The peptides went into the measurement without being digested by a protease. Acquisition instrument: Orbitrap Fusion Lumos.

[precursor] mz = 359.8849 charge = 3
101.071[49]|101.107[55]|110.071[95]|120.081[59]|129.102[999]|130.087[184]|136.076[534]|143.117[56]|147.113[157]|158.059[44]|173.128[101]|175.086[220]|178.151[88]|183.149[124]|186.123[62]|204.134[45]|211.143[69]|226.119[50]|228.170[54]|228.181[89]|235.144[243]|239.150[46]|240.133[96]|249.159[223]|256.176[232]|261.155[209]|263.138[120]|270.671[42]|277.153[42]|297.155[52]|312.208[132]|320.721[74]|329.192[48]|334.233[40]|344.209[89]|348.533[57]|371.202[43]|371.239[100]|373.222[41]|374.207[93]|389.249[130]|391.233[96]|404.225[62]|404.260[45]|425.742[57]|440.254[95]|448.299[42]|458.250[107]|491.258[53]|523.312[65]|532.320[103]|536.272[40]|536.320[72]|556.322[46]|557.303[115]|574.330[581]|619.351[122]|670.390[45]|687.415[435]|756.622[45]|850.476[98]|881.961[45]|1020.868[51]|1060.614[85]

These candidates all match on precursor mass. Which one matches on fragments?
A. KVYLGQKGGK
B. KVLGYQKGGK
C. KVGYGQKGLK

A, KVYLGQKGGK. Count the b and y ions that match: 11 for A, 7 for B and 4 for C.

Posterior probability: 99%
Assigned peaks:
y(1) 147.113
y(2) 204.134
y(3) 261.155
y(4) 389.249
y(6) 574.330
y(7) 687.415
y(7)²⁺ 344.209
y(8) 850.476
y(8)²⁺ 425.742
b(2) 228.170
b(3) 391.233
y(1)-H2O 129.102
y(1)-NH3 130.087
y(2)-H2O 186.123
y(4)-H2O 371.239
y(6)-NH3 557.303
y(7)-NH3 670.390
b(2)-NH3 211.143
b(3)-H2O 373.222
b(3)-NH3 374.207
a(1) 101.107
int GQKG 371.202
imm. Q 101.071
imm. Y 136.076